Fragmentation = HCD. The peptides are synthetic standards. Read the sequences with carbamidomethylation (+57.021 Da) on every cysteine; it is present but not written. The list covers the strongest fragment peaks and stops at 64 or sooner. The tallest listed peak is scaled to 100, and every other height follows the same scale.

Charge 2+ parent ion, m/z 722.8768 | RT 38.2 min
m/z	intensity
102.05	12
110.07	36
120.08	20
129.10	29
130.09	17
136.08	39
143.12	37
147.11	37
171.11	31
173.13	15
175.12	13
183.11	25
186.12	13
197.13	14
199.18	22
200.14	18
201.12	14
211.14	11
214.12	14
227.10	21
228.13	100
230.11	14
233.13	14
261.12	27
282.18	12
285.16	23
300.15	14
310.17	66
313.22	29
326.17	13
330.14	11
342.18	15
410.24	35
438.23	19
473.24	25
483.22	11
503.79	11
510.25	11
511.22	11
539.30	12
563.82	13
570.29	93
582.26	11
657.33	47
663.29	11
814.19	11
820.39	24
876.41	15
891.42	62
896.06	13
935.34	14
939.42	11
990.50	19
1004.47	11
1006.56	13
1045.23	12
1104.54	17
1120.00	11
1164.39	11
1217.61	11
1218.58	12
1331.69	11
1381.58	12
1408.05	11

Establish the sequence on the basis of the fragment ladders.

The uncharged mass of the precursor at m/z 722.8768 (2+) is 1443.739 Da.

y ions: C-terminus first, starting mass water plus a proton (19.018):
y1 147.11: +128.09 = K
y2 310.17: +163.06 = Y
y3 473.24: +163.07 = Y
y4 570.29: +97.05 = P
y6 820.39: +250.10 = a gap that fits S + Y (order open)
y7 891.42: +71.03 = A
y8 990.50: +99.08 = V
y9 1104.54: +114.04 = N
y10 1217.61: +113.07 = L/I
Intact peptide (MH+) less the final y ion: 227.14 = a gap that fits A + R, or L/I + N, or Q + V (order open)

We read the b series from the N-terminus, starting from a proton (1.007):
b2 171.11: +170.10 = a gap that fits A + V, or G + L/I (order open)
b3 228.13: +57.02 = G

Combined: {170.10}GLNVA{250.10}PYYK. These steps give only the mass of each gap. Mass does not tell L from I, so L stands for either.

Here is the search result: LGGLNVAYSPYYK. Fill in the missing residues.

170.10 Da is LG, whose residues add up to 170.106.
250.10 Da is YS, whose residues add up to 250.095.
The peptide's calculated mass is 1443.740 Da.

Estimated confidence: 99%
Fragment matches: y1-H2O = 129.10, y1-NH3 = 130.09, imm Y = 136.08, a2 = 143.12, y1 = 147.11, b2 = 171.11, NV-CO internal = 186.12, a3 = 200.14, NV internal = 214.12, b3 = 228.13, PY-CO internal = 233.13, PY internal = 261.12, GLN internal = 285.16, y2 = 310.17, GGLN internal = 342.18, b5-NH3 = 438.23, y3 = 473.24, YSPY internal = 511.22, y4 = 570.29, y6 = 820.39, y7 = 891.42, y8 = 990.50, y9 = 1104.54, y10 = 1217.61